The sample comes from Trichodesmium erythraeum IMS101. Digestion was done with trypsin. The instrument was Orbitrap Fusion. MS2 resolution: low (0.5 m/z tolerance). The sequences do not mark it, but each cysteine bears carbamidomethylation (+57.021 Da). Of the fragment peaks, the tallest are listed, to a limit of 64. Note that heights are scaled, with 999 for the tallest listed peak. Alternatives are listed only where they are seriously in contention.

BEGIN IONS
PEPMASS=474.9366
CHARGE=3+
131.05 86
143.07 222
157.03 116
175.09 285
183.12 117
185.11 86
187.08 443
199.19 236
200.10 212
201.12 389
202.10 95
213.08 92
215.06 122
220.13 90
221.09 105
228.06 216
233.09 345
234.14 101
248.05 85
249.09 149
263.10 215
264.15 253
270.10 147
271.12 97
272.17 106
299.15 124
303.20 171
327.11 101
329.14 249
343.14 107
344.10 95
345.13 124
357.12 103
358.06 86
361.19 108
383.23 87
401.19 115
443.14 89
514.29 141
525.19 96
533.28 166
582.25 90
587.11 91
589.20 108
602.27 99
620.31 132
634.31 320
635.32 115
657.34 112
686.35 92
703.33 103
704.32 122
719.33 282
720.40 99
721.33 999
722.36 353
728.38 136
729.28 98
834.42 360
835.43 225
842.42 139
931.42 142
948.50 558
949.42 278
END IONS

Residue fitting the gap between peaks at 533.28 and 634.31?
The spacing comes out at 101.03. That corresponds to threonine (T), residue mass 101.05.

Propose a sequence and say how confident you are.
LFTINISTTEKR, probability 99%

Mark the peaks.
y1 175.09; y2 303.20; y4 533.28; y5 634.31; y6 721.33; y6²⁺ 361.19; y7 834.42; y8 948.50; y10²⁺ 582.25; y1-H2O 157.03; a2 233.09; y5 13C 635.32; y6 13C 722.36; y7 13C 835.43; y8 13C 949.42

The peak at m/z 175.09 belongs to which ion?
At m/z 175.09 the ion is y1, which denotes the last residue (R), charge 1+.

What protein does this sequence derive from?
Photosystem II oxygen evolving complex protein PsbP (Tery_0164, Q11A16), residues 151 to 162.

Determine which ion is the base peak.
The annotation at m/z 721.33 is y6, which stands for the last 6 residues (STTEKR), charge 1+.